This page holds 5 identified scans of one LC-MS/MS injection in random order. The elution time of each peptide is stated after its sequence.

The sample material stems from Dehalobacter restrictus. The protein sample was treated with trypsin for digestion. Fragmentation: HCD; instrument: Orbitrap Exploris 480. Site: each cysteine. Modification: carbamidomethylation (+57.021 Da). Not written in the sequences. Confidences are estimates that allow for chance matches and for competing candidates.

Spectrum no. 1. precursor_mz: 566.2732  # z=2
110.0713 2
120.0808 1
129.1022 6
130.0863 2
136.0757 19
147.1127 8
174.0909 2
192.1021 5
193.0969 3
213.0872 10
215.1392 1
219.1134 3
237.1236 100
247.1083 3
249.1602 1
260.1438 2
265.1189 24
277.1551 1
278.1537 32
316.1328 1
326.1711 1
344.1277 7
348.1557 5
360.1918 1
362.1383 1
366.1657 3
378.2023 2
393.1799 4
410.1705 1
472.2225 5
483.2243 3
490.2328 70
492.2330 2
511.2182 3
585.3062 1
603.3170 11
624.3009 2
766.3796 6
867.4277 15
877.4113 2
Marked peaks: y1 +K = 147.1127 | y2 +M = 278.1537 | y3 +D = 393.1799 | y4 +P = 490.2328 | y5 +I = 603.3170 | y6 +Y = 766.3796 | y7 +T = 867.4277 | b2 +TY = 265.1189 | b3 +T = 366.1657 | y1-H2O = 129.1022 | y1-NH3 = 130.0863 | y2-H2O = 260.1438 | y4-H2O = 472.2225 | y5-H2O = 585.3062 | b2-H2O = 247.1083 | b3-H2O = 348.1557 | b4-H2O = 511.2182 | b5-H2O = 624.3009 | a2 = 237.1236 | int PD = 213.0872 | int YI-CO = 249.1602 | int YI = 277.1551 | int IPD = 326.1711 | int PDM = 344.1277 | int TYI-H2O = 360.1918 | int TYI = 378.2023 | immonium Y = 136.0757
Best candidate: TYTYIPDMK
P(correct): 0.99
Also possible: none in contention
Retention time: 55.3 min

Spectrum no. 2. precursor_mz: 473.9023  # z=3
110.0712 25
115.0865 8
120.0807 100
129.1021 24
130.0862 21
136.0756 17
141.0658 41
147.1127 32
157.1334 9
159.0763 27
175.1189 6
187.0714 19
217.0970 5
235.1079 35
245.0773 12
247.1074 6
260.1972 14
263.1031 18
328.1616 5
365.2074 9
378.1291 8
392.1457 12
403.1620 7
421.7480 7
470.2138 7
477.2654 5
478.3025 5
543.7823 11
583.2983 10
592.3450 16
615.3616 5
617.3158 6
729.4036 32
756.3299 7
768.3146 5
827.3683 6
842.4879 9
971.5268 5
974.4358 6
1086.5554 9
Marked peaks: y1 +K = 147.1127 | y2 +L = 260.1972 | y4 +FA = 478.3025 | y5 +N = 592.3450 | y6 +H = 729.4036 | y6²⁺ = 365.2074 | y7 +I = 842.4879 | y7²⁺ = 421.7480 | y8 +E = 971.5268 | y9 +D = 1086.5554 | y9²⁺ = 543.7823 | y10²⁺ +F = 617.3158 | b2 +AD = 187.0714 | y1-H2O = 129.1021 | y1-NH3 = 130.0862 | y8-H2O²⁺ = 477.2654 | a2 = 159.0763 | int DF-CO = 235.1079 | int DE = 245.0773 | int DF = 263.1031 | int DFD = 378.1291 | int FDE = 392.1457 | int HNFA = 470.2138 | immonium H = 110.0712 | immonium F = 120.0807
Best candidate: ADFDEIHNFALK
P(correct): 0.99
Also possible: none in contention
Retention time: 58.8 min

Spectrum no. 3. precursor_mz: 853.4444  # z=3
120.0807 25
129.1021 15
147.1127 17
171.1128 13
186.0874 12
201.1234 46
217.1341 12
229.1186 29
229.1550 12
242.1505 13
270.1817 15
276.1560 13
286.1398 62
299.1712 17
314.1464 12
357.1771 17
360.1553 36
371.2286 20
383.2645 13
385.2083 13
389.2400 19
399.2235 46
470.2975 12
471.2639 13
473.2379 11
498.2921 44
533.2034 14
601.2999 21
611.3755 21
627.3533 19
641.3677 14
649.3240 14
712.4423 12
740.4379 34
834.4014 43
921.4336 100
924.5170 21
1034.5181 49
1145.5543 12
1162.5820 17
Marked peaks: y1 +K = 147.1127 | y2 +E = 276.1560 | y3 +I = 389.2400 | y5 +ME = 649.3240 | y7 +GQ = 834.4014 | y8 +S = 921.4336 | y9 +I = 1034.5181 | y10 +Q = 1162.5820 | b2 +DI = 229.1186 | b3 +G = 286.1398 | b4 +L = 399.2235 | b5 +V = 498.2921 | b6 +L = 611.3755 | b9 +GQQ = 924.5170 | y1-H2O = 129.1021 | y3-H2O = 371.2286 | y10-NH3 = 1145.5543 | a2 = 201.1234 | a5 = 470.2975 | int IG = 171.1128 | int GQ = 186.0874 | int LQ = 242.1505 | int GLV = 270.1817 | int LGQ = 299.1712 | int GQQ = 314.1464 | int DLQ = 357.1771 | int PFD = 360.1553 | int IGLV = 383.2645 | int PFDL = 473.2379 | int PFDLQ = 601.2999 | immonium F = 120.0807
Best candidate: DIGLVLGQQPFDLQISGQMEIEK
P(correct): 0.99
Also possible: none in contention
Retention time: 74.9 min

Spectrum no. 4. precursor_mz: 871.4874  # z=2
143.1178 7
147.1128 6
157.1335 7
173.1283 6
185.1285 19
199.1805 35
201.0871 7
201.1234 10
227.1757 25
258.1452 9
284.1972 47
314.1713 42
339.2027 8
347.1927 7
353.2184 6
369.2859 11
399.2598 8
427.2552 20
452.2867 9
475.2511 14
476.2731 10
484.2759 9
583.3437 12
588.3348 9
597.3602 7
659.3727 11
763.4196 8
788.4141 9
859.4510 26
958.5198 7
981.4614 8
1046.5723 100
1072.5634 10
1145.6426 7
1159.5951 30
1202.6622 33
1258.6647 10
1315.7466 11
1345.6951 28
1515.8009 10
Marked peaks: y1 +K = 147.1128 | y3 +AE = 347.1927 | y4 +Q = 475.2511 | y5 +I = 588.3348 | y6 +A = 659.3727 | y7 +E = 788.4141 | y8 +A = 859.4510 | y9 +V = 958.5198 | y10 +N = 1072.5634 | y11 +S = 1159.5951 | y12 +V = 1258.6647 | y13 +S = 1345.6951 | y15 +GI = 1515.8009 | b2 +II = 227.1757 | b3 +G = 284.1972 | y2-H2O = 258.1452 | a2 = 199.1805 | int IS-CO = 173.1283 | int AE = 201.0871 | int IS = 201.1234
Best candidate: IIGISVSNVAEAIQAEK
P(correct): 0.99
Also possible: none in contention
Likely co-fragmented peptide: LAELLGVPSVSTVSELK [z=2] - b2 = 185.1285 | b3 = 314.1713 | b4 = 427.2552 | y4 = 476.2731 | b6 = 597.3602 | y7 = 763.4196 | y10 = 1046.5723 | y11 = 1145.6426 | y12 = 1202.6622 | y13 = 1315.7466
Retention time: 69.4 min

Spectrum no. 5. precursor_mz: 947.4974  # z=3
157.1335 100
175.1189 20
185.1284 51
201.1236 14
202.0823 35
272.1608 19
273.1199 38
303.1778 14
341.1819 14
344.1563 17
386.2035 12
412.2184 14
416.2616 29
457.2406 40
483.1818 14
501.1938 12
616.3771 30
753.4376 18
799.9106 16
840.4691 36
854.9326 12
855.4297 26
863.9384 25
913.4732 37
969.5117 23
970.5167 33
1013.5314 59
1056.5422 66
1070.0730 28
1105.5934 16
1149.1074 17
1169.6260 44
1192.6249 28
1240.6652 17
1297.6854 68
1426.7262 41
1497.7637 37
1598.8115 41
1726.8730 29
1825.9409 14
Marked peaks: y1 +R = 175.1189 | y2 +Q = 303.1778 | y3 +L = 416.2616 | y5 +SI = 616.3771 | y6 +H = 753.4376 | y7 +S = 840.4691 | y8 +E = 969.5117 | y9 +S = 1056.5422 | y10 +L = 1169.6260 | y11 +A = 1240.6652 | y12 +G = 1297.6854 | y13 +E = 1426.7262 | y14 +A = 1497.7637 | y15 +T = 1598.8115 | y15²⁺ = 799.9106 | y16 +Q = 1726.8730 | y16²⁺ = 863.9384 | y17 +V = 1825.9409 | y17²⁺ = 913.4732 | y19²⁺ +SL = 1013.5314 | y20²⁺ +I = 1070.0730 | y21²⁺ +A = 1105.5934 | y22²⁺ +S = 1149.1074 | y23²⁺ +S = 1192.6249 | b2 +AI = 185.1284 | b3 +S = 272.1608 | b4 +N = 386.2035 | b5 +A = 457.2406 | y16-H2O²⁺ = 854.9326 | y16-NH3²⁺ = 855.4297 | a2 = 157.1335 | int IS = 201.1236 | int SN = 202.0823 | int SNA = 273.1199
Best candidate: AISNASSAISLVQTAEGALSESHSILQR
P(correct): 0.99
Also possible: none in contention
Retention time: 73.2 min